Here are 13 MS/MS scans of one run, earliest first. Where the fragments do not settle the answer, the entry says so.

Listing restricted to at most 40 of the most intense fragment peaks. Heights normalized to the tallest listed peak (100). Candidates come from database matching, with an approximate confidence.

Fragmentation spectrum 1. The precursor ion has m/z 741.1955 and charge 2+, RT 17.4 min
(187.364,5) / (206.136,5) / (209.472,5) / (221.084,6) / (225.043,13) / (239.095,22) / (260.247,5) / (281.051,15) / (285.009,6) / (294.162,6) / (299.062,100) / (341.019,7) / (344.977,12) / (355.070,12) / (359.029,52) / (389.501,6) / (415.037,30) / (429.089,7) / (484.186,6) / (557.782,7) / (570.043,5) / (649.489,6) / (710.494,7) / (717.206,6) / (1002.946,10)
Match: not identified

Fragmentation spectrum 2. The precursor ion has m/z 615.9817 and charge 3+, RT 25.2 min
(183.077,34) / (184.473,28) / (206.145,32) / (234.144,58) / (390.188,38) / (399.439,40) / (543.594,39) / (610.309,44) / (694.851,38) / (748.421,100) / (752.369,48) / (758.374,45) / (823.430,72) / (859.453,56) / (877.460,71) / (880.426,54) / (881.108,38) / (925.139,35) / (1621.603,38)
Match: EALQRGDQAESDKLASK, high
Theoretical neutral mass: 1844.9228 Da | Precursor mass error: +0.2 ppm | From protein: SoxXA-binding protein SoxK (CT1020, Q8KDM6) | Residues: 66-82
Peak assignments: 183.077 is b2-H2O+ | 234.144 is y2+ | 610.309 is p-NH3+++ | 748.421 is y7+ | 752.369 is b7-H2O+ | 758.374 is y14-NH3++ | 823.430 is y15++ | 859.453 is y8-H2O+ | 877.460 is y8+ | 880.426 is b8-H2O+

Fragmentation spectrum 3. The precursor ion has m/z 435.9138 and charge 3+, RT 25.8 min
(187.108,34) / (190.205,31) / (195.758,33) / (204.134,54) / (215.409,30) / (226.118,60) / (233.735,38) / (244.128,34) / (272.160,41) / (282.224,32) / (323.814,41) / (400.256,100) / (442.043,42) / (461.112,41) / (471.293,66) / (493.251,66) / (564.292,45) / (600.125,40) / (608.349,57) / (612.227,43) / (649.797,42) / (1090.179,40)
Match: VDKAGNIHAPVGK, high
Theoretical neutral mass: 1304.7201 Da | Precursor mass error: -0.4 ppm | From protein: Large ribosomal subunit protein uL1 (rplA, Q8KG18) | Residues: 165-177
Peak assignments: 187.108 is a2+ | 204.134 is y2+ | 400.256 is y4+ | 471.293 is y5+ | 608.349 is y6+

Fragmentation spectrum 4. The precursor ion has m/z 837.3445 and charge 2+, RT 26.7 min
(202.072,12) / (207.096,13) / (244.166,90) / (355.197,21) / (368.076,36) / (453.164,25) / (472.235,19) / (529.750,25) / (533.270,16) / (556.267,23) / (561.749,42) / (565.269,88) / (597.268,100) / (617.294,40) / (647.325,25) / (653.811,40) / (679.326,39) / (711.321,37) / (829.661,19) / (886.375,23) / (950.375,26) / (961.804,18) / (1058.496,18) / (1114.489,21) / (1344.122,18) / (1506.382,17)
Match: no reliable match

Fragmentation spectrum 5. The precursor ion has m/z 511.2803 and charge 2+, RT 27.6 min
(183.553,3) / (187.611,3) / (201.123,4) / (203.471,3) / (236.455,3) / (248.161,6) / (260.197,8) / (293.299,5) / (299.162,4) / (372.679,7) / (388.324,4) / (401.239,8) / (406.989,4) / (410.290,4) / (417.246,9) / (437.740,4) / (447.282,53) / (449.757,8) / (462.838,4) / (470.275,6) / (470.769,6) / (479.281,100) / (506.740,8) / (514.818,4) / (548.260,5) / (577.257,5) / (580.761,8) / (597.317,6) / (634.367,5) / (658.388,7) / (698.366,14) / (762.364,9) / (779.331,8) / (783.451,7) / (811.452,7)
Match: unidentified

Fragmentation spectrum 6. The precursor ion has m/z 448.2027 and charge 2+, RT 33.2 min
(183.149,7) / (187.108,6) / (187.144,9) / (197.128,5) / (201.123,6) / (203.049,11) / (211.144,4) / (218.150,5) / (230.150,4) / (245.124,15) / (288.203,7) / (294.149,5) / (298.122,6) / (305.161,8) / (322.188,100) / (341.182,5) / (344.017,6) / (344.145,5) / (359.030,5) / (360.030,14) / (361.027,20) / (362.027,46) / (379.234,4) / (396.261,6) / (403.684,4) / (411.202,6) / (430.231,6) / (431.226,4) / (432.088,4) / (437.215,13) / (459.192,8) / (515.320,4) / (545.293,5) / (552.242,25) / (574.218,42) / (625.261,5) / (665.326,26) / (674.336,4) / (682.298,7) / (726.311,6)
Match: not identified

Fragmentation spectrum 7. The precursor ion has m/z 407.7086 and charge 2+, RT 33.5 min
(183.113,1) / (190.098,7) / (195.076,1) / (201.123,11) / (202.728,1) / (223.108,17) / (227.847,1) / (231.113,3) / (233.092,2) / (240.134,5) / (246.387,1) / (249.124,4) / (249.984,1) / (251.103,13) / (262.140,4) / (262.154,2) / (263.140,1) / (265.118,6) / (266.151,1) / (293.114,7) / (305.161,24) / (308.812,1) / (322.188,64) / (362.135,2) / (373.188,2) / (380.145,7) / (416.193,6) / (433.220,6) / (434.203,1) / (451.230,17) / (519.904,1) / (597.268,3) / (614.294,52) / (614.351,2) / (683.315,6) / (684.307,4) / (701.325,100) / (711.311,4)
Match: no peptide assigned

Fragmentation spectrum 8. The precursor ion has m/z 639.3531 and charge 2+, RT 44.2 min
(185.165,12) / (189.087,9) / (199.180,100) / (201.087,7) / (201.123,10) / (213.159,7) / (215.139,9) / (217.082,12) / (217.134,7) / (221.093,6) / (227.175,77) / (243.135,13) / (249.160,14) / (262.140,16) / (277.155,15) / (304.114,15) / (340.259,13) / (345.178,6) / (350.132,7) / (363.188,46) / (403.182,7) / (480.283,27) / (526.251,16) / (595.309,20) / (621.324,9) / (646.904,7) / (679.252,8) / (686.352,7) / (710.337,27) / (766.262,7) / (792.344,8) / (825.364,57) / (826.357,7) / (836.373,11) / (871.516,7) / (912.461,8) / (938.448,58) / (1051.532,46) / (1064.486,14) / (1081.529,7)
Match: LLVEVEEFATK, very low
Peak assignments: 199.180 is a2+ | 227.175 is b2+ | 595.309 is y5+ | 1051.532 is y9+

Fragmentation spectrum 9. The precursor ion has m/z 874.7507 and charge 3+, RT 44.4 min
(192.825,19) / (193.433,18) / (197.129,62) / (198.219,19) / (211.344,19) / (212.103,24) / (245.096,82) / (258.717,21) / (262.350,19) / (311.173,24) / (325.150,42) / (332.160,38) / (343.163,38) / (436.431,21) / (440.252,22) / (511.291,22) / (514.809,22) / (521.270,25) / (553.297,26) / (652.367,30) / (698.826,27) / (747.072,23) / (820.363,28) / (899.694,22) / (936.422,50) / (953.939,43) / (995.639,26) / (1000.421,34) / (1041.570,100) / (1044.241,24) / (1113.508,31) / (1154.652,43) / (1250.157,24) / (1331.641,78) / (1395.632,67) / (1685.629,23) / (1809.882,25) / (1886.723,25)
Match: no reliable match

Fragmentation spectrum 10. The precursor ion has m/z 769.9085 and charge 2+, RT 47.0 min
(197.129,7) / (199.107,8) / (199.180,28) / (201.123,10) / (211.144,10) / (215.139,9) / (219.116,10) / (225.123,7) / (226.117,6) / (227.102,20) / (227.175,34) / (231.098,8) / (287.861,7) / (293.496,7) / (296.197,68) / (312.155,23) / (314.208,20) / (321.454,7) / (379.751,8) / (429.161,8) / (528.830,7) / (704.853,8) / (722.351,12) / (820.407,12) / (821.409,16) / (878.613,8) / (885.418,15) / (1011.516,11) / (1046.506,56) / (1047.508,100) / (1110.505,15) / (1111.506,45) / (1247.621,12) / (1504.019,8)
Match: no peptide assigned

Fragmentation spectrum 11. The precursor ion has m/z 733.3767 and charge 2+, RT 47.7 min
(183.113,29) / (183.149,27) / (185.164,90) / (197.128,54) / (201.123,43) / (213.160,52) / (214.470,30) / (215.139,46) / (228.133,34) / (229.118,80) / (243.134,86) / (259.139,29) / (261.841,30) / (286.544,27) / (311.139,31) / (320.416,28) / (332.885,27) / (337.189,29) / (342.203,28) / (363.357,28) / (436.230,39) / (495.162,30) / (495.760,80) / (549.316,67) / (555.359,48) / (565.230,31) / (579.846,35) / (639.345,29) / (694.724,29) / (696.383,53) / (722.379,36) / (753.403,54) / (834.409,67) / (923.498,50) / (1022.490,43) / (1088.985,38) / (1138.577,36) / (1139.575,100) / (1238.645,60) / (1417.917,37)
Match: no confident match

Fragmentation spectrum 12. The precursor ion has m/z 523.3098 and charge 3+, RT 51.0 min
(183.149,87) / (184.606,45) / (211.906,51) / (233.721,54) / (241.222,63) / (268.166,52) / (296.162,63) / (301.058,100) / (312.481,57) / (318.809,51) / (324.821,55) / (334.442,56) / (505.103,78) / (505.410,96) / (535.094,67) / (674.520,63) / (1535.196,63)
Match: unknown

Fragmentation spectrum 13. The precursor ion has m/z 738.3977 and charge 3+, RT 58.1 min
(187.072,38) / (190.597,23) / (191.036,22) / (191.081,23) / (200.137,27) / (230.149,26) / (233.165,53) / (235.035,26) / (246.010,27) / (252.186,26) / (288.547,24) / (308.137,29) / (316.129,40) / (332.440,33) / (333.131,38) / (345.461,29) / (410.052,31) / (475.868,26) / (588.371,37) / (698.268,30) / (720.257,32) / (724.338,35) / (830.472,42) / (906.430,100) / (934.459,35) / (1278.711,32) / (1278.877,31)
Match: none found

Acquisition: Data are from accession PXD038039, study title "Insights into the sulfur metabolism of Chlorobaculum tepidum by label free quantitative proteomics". Derived from Chlorobaculum tepidum TLS. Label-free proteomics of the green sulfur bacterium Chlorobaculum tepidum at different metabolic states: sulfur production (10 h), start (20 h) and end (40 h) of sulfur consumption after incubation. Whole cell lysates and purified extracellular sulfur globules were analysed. Experimental condition: material: extracellular sulfur globules; time: 40 hours post incubation. Peptides were generated by digestion with trypsin. Fragmentation technique: HCD.